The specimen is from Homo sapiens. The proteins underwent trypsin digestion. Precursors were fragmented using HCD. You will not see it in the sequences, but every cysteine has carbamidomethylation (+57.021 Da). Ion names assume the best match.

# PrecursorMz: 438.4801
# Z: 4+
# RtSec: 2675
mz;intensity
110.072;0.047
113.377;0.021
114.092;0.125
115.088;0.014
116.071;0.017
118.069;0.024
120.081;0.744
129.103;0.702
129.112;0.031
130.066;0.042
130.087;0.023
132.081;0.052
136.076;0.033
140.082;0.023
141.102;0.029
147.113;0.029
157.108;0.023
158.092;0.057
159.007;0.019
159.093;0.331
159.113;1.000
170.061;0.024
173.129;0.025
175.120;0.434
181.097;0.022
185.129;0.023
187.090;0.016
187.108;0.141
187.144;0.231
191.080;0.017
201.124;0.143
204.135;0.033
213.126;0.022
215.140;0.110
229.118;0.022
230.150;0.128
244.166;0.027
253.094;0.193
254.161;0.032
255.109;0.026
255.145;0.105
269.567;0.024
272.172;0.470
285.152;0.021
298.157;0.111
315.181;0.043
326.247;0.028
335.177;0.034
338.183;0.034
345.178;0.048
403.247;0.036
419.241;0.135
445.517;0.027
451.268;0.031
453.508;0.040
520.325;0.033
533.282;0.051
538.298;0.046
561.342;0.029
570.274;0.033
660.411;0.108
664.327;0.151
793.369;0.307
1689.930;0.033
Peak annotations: {"175.120": "y(1) +R", "272.172": "y(2) +P", "419.241": "y(3) +F", "533.282": "y(4) +N", "664.327": "y(5) +M", "793.369": "y(6) +E", "187.108": "b(2) +SV", "157.108": "y(1)-H2O", "158.092": "y(1)-NH3", "254.161": "y(2)-H2O", "255.145": "y(2)-NH3", "159.113": "a(2)", "173.129": "int. VT-CO", "201.124": "int. VT", "229.118": "int. DI", "230.150": "int. TK", "315.181": "int. WK", "345.178": "int. TKD", "120.081": "F immonium", "159.093": "W immonium"}
Peptide call: SVTKDIWKEMNFPR - 0.99
Modifications: none | Mass error: +2.3 ppm | Explained intensity: 62% | From protein: Poly(A)-specific ribonuclease PNLDC1 (PNLDC1, Q8NA58) | Position in protein: 295-308 | Observed mass: 1749.891 Da | Order taken from the database: S1-V2, T3-K8